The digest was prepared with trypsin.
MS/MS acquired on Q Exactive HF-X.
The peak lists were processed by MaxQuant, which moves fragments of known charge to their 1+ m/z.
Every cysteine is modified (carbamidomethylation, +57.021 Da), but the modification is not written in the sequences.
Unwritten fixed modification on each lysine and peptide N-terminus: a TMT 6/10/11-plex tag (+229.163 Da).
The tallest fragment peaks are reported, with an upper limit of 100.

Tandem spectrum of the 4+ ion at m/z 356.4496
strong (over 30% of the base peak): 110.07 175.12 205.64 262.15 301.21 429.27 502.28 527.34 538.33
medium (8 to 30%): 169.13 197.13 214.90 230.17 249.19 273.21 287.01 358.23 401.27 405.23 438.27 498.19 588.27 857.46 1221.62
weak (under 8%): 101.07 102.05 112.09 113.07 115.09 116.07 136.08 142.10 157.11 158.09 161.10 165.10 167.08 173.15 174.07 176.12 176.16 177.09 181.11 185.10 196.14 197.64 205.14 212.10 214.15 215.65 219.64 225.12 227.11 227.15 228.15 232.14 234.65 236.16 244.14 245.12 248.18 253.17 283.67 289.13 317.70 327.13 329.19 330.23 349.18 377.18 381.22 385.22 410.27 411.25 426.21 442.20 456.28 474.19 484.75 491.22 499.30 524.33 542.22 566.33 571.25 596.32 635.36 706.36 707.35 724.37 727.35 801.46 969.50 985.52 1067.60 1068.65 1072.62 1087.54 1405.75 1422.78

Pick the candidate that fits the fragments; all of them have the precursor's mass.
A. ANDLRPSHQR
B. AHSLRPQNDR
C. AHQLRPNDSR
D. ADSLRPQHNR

It's C: AHQLRPNDSR. Number of matched b and y ions: 2 for A, 5 for B, 12 for C and 2 for D.

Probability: 99%
Matched peaks: 101.07 [imm Q] | 110.07 [imm H] | 112.09 [imm R-NH3] | 157.11 [y1-H2O] | 158.09 [y1-NH3] | 175.12 [y1] | 219.64 [b2^2] | 230.17 [whole tag] | 244.14 [y2-H2O] | 245.12 [y2-NH3] | 262.15 [y2] | 273.21 [a1] | 283.67 [b3^2] | 301.21 [b1] | 327.13 [PND internal] | 377.18 [y3] | 410.27 [a2] | 438.27 [b2] | 474.19 [y4-NH3] | 484.75 [y8-NH3^2] | 491.22 [y4] | 538.33 [a3] | 566.33 [b3] | 571.25 [y5-NH3] | 588.27 [y5] | 727.35 [y6-NH3] | 857.46 [y7] | 985.52 [y8] | 1422.78 [p]